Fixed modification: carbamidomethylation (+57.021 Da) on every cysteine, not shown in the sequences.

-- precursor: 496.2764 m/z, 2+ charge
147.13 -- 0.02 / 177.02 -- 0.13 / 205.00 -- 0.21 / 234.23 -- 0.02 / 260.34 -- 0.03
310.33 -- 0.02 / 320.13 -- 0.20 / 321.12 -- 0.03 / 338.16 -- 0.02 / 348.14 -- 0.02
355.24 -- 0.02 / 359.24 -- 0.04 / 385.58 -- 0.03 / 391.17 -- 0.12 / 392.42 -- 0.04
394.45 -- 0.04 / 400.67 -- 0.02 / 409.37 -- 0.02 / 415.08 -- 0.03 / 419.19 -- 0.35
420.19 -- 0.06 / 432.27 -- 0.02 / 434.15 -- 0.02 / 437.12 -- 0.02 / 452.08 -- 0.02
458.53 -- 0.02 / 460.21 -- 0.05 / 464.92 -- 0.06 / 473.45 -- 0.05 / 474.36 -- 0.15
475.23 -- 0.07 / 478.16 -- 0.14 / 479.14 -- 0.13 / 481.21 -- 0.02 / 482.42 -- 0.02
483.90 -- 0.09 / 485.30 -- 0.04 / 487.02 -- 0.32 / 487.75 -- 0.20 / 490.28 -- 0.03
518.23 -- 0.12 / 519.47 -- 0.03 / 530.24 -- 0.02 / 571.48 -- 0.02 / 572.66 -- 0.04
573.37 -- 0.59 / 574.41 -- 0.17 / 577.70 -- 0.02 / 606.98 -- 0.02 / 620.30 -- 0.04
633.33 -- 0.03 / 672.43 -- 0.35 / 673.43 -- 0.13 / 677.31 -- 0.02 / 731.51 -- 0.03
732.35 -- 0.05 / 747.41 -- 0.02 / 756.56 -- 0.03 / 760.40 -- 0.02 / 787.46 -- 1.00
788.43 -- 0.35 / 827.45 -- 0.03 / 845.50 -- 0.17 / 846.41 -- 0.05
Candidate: GFDVVDVIK
Chance of being right: 0.99
Mods: none; Elemental formula: C46H74N10O14; Calculated monoisotopic mass: 990.5386 Da; Share of listed intensity explained: 76%; Backbone bonds with an ion: 7 of 8; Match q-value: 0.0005; From protein: Peroxidase (KP509_33G030100, A0A8T2QNF0); Residues: 101-109; Species: Ceratopteris richardii; Precursor neutral mass: 990.538 Da
Peak annotations:
147.13 -- 0.02 "y1+" / 177.02 -- 0.13 "a2+" / 205.00 -- 0.21 "b2+" / 234.23 -- 0.02 "none" / 260.34 -- 0.03 "y2+"
310.33 -- 0.02 "none" / 320.13 -- 0.20 "b3+" / 321.12 -- 0.03 "none" / 338.16 -- 0.02 "none" / 348.14 -- 0.02 "none"
355.24 -- 0.02 "none" / 359.24 -- 0.04 "y3+" / 385.58 -- 0.03 "none" / 391.17 -- 0.12 "a4+" / 392.42 -- 0.04 "none"
394.45 -- 0.04 "none" / 400.67 -- 0.02 "none" / 409.37 -- 0.02 "none" / 415.08 -- 0.03 "none" / 419.19 -- 0.35 "b4+"
420.19 -- 0.06 "b4+ M+1" / 432.27 -- 0.02 "none" / 434.15 -- 0.02 "none" / 437.12 -- 0.02 "none" / 452.08 -- 0.02 "none"
458.53 -- 0.02 "none" / 460.21 -- 0.05 "none" / 464.92 -- 0.06 "none" / 473.45 -- 0.05 "none" / 474.36 -- 0.15 "y4+"
475.23 -- 0.07 "y4+ M+1" / 478.16 -- 0.14 "none" / 479.14 -- 0.13 "none" / 481.21 -- 0.02 "none" / 482.42 -- 0.02 "none"
483.90 -- 0.09 "none" / 485.30 -- 0.04 "none" / 487.02 -- 0.32 "precursor-H2O++" / 487.75 -- 0.20 "none" / 490.28 -- 0.03 "a5+"
518.23 -- 0.12 "b5+" / 519.47 -- 0.03 "none" / 530.24 -- 0.02 "none" / 571.48 -- 0.02 "none" / 572.66 -- 0.04 "none"
573.37 -- 0.59 "y5+" / 574.41 -- 0.17 "y5+ M+1" / 577.70 -- 0.02 "none" / 606.98 -- 0.02 "none" / 620.30 -- 0.04 "none"
633.33 -- 0.03 "b6+" / 672.43 -- 0.35 "y6+" / 673.43 -- 0.13 "y6+ M+1" / 677.31 -- 0.02 "none" / 731.51 -- 0.03 "none"
732.35 -- 0.05 "b7+" / 747.41 -- 0.02 "none" / 756.56 -- 0.03 "none" / 760.40 -- 0.02 "none" / 787.46 -- 1.00 "y7+"
788.43 -- 0.35 "y7+ M+1" / 827.45 -- 0.03 "b8-H2O+" / 845.50 -- 0.17 "b8+" / 846.41 -- 0.05 "b8+ M+1"

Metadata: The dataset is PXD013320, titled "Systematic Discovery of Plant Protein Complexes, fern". The sample analysed here came from Ceratopteris richardii. Experimental condition: run type: fraction series; material: frond extract; extract: native extract, size exclusion chromatography. The sample was digested using trypsin. MS/MS acquired on Orbitrap Fusion. Low-resolution MS/MS; allow 0.5 m/z on fragment masses.